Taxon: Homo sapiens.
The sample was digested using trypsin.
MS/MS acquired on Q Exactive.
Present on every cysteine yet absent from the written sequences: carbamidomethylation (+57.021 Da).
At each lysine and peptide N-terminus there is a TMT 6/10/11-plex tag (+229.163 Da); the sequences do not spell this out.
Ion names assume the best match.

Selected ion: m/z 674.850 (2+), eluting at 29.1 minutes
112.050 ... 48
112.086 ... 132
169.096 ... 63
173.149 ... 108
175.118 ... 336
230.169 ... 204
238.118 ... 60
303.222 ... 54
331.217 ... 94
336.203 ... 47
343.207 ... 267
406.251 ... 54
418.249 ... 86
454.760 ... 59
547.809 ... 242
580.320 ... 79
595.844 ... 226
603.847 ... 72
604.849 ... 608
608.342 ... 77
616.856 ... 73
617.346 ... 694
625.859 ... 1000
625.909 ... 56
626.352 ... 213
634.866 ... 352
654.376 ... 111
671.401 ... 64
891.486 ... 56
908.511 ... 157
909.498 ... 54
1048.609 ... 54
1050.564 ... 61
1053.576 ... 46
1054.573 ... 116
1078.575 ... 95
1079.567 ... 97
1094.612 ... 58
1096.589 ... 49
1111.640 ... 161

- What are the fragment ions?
  y1 +R = 175.118, y3 +PA = 343.207, b1 +T = 331.217, b2 +S = 418.249, b4 +PR = 671.401, y6-H3PO4 = 580.320, b4-NH3 = 654.376, b7-H3PO4 = 908.511, b7-H3PO4++ = 454.760, a1 = 303.222, precursor-H3PO4++ = 625.859, imm. R-NH3 = 112.086, intact tag = 230.169

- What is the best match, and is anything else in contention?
  TSPRPAS[Phospho]PAR
Match probability: 99%

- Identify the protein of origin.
  Histone-lysine N-methyltransferase SETD1A (SETD1A, O15047), residues 458 to 467.

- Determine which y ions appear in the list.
  y1 and y3.

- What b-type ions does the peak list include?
  b1, b2 and b4.

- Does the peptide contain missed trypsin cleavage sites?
  No missed cleavages.